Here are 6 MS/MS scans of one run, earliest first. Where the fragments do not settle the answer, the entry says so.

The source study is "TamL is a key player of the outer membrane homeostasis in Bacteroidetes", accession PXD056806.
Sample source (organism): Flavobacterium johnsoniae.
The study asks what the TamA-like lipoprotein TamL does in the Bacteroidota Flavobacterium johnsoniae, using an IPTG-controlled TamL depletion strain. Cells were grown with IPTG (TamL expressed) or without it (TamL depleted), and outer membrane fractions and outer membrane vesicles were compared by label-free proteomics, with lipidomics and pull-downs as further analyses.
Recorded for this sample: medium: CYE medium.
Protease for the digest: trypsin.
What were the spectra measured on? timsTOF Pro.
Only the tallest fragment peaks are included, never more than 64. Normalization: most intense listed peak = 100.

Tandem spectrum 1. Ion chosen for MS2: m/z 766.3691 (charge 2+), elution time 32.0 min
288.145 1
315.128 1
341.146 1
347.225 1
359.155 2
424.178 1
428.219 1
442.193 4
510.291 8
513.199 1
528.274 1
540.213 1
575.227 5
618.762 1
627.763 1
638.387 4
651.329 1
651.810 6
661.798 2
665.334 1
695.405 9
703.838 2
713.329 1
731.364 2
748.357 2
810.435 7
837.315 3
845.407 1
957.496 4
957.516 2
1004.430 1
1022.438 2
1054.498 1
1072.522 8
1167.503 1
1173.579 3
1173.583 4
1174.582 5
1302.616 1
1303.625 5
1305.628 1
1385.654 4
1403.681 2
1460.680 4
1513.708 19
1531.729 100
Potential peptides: {"AGTQ(+0.98)TDFDGKYSIK": "almost certain, 99%"}
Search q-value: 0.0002; Taxon: Flavobacterium johnsoniae; Measured neutral mass: 1530.724 Da; Residues whose order the peaks leave open: S12-K14
Fragment assignments:
288.145 1 ?
315.128 1 ?
341.146 1 b4-H2O
347.225 1 y3
359.155 2 b4
424.178 1 ?
428.219 1 ?
442.193 4 b5-H2O
510.291 8 y4
513.199 1 ?
528.274 1 ?
540.213 1 ?
575.227 5 b6
618.762 1 ?
627.763 1 b12-H2O++
638.387 4 y5
651.329 1 ?
651.810 6 y11++
661.798 2 ?
665.334 1 ?
695.405 9 y6
703.838 2 ?
713.329 1 ?
731.364 2 ?
748.357 2 ?
810.435 7 y7
837.315 3 b8
845.407 1 ?
957.496 4 y8
957.516 2 ?
1004.430 1 b10-H2O
1022.438 2 b10
1054.498 1 y9-H2O
1072.522 8 y9
1167.503 1 b11-H2O
1173.579 3 y10
1173.583 4 ?
1174.582 5 y10 isotope
1302.616 1 y11
1303.625 5 ?
1305.628 1 ?
1385.654 4 y12-H2O
1403.681 2 y12
1460.680 4 y13
1513.708 19 ?
1531.729 100 precursor

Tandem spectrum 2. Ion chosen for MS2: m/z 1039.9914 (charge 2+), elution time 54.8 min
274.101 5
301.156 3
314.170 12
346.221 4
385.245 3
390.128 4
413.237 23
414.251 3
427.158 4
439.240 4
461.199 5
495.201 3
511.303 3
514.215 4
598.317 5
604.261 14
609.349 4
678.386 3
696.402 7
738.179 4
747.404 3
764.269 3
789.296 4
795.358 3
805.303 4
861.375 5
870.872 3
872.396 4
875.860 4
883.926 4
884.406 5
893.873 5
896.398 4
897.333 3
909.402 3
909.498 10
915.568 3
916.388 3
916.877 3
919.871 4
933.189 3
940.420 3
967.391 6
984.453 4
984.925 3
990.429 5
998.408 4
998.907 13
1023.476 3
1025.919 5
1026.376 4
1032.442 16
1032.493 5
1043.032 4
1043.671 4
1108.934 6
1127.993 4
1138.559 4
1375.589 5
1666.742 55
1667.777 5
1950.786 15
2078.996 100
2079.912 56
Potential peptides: no peptide assigned
Measured neutral mass: 2077.968 Da

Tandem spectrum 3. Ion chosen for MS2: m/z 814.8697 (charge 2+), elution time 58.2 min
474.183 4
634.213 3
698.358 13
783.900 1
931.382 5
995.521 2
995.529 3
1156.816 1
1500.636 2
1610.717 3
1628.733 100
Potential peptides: {"KDDDC(+57.02)PTVPGPASNR": "highly likely, 90%"}
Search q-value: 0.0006; Taxon: Flavobacterium johnsoniae; Measured neutral mass: 1627.725 Da; Residues whose order the peaks leave open: P6-V8, P9-R15
Fragment assignments:
474.183 4 b4
634.213 3 b5
698.358 13 y7
783.900 1 ?
931.382 5 b8
995.521 2 ?
995.529 3 y10
1156.816 1 ?
1500.636 2 y14
1610.717 3 ?
1628.733 100 precursor

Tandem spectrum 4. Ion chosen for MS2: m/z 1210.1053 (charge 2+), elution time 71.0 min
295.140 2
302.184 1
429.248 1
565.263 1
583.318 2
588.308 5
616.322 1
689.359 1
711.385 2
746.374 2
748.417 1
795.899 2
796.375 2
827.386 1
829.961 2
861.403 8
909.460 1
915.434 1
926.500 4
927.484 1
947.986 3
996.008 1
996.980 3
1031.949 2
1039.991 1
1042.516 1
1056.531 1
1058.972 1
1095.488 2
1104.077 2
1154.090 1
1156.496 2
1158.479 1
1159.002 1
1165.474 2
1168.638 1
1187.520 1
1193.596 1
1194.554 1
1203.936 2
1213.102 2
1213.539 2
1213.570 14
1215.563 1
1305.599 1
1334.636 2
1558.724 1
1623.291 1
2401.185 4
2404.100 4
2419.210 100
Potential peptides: {"NTLVN(+0.98)GGGVILEGVYADGTPNTTR": "more likely than not, 80%", "N(+0.98)TLVNGGGVILEGVYADGTPNTTR": "less likely, 5%"}
Positional isomers that this scan does not fully resolve.
Taxon: Flavobacterium johnsoniae; Measured neutral mass: 2418.196 Da
Fragment assignments under the best match:
295.140 2 ?
302.184 1 ?
429.248 1 ?
565.263 1 ?
583.318 2 ?
588.308 5 y5
616.322 1 ?
689.359 1 y6
711.385 2 ?
746.374 2 y7
748.417 1 ?
795.899 2 ?
796.375 2 b9-NH3
827.386 1 ?
829.961 2 ?
861.403 8 y8
909.460 1 b10-NH3
915.434 1 y9-NH3
926.500 4 b10
927.484 1 ?
947.986 3 ?
996.008 1 ?
996.980 3 ?
1031.949 2 ?
1039.991 1 ?
1042.516 1 ?
1056.531 1 ?
1058.972 1 ?
1095.488 2 y10
1104.077 2 ?
1154.090 1 ?
1156.496 2 ?
1158.479 1 ?
1159.002 1 ?
1165.474 2 ?
1168.638 1 b12
1187.520 1 ?
1193.596 1 ?
1194.554 1 y11
1203.936 2 ?
1213.102 2 ?
1213.539 2 ?
1213.570 14 ?
1215.563 1 ?
1305.599 1 ?
1334.636 2 ?
1558.724 1 ?
1623.291 1 ?
2401.185 4 ?
2404.100 4 ?
2419.210 100 precursor

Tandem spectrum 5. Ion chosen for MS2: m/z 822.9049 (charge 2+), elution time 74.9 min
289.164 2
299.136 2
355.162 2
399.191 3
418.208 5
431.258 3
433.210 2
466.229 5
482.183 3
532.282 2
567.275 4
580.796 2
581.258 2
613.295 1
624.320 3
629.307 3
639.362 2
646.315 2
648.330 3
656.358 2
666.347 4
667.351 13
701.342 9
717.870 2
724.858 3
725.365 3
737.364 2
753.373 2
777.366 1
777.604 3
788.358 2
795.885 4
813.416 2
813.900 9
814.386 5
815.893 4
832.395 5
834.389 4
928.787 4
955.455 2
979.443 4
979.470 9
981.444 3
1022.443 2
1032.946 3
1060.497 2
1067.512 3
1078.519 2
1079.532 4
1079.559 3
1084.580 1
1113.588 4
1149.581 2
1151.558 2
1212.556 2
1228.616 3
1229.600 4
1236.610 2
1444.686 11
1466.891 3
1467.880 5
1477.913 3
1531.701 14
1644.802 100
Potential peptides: {"LSDT(-18.01)PAVFWLDENR": "about even, 55%", "LSD(-18.01)TPAVFWLDENR": "less likely, 30%", "LS(-18.01)DTPAVFWLDENR": "less likely, 5%"}
Positional isomers that this scan does not fully resolve.
Taxon: Flavobacterium johnsoniae; Measured neutral mass: 1643.795 Da
Fragment assignments under the best match:
289.164 2 y2
299.136 2 ?
355.162 2 ?
399.191 3 b4
418.208 5 y3
431.258 3 ?
433.210 2 ?
466.229 5 ?
482.183 3 ?
532.282 2 ?
567.275 4 b6
580.796 2 ?
581.258 2 ?
613.295 1 ?
624.320 3 ?
629.307 3 ?
639.362 2 ?
646.315 2 y5
648.330 3 b7-H2O
656.358 2 ?
666.347 4 b7
667.351 13 ?
701.342 9 ?
717.870 2 ?
724.858 3 ?
725.365 3 ?
737.364 2 ?
753.373 2 ?
777.366 1 ?
777.604 3 ?
788.358 2 ?
795.885 4 ?
813.416 2 b8
813.900 9 precursor-H2O++
814.386 5 precursor-NH3++
815.893 4 ?
832.395 5 y6
834.389 4 ?
928.787 4 ?
955.455 2 ?
979.443 4 ?
979.470 9 y7
981.444 3 ?
1022.443 2 ?
1032.946 3 ?
1060.497 2 ?
1067.512 3 ?
1078.519 2 y8
1079.532 4 ?
1079.559 3 ?
1084.580 1 ?
1113.588 4 ?
1149.581 2 y9
1151.558 2 ?
1212.556 2 ?
1228.616 3 y10-H2O
1229.600 4 y10-NH3
1236.610 2 ?
1444.686 11 y12
1466.891 3 ?
1467.880 5 ?
1477.913 3 ?
1531.701 14 y13
1644.802 100 precursor

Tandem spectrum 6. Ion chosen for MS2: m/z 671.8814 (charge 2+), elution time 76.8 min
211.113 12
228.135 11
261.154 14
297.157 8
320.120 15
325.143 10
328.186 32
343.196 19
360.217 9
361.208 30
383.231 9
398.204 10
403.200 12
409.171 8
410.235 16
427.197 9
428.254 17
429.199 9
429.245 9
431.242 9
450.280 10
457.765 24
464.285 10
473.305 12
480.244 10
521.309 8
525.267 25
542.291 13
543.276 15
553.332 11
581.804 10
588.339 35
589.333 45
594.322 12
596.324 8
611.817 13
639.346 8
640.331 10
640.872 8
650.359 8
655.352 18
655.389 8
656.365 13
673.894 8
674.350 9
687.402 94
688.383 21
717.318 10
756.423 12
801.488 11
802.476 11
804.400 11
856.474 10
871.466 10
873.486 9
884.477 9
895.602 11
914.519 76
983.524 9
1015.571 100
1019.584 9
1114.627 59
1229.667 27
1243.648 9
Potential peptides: {"LN(+0.98)VTNLVDLVNK": "almost certain, 98%"}
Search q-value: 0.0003; Measured neutral mass: 1341.748 Da; Residues whose order the peaks leave open: N11-K12
Fragment assignments:
211.113 12 ?
228.135 11 ?
261.154 14 y2
297.157 8 ?
320.120 15 ?
325.143 10 ?
328.186 32 b3
343.196 19 y3-NH3
360.217 9 y3
361.208 30 ?
383.231 9 ?
398.204 10 ?
403.200 12 ?
409.171 8 ?
410.235 16 ?
427.197 9 ?
428.254 17 ?
429.199 9 ?
429.245 9 ?
431.242 9 ?
450.280 10 ?
457.765 24 y8++
464.285 10 ?
473.305 12 y4
480.244 10 ?
521.309 8 ?
525.267 25 b5-H2O
542.291 13 ?
543.276 15 b5
553.332 11 ?
581.804 10 ?
588.339 35 y5
589.333 45 ?
594.322 12 ?
596.324 8 ?
611.817 13 ?
639.346 8 ?
640.331 10 ?
640.872 8 ?
650.359 8 ?
655.352 18 ?
655.389 8 ?
656.365 13 b6
673.894 8 ?
674.350 9 ?
687.402 94 y6
688.383 21 ?
717.318 10 ?
756.423 12 ?
801.488 11 ?
802.476 11 ?
804.400 11 ?
856.474 10 ?
871.466 10 ?
873.486 9 ?
884.477 9 ?
895.602 11 ?
914.519 76 y8
983.524 9 b9
1015.571 100 y9
1019.584 9 ?
1114.627 59 y10
1229.667 27 y11
1243.648 9 ?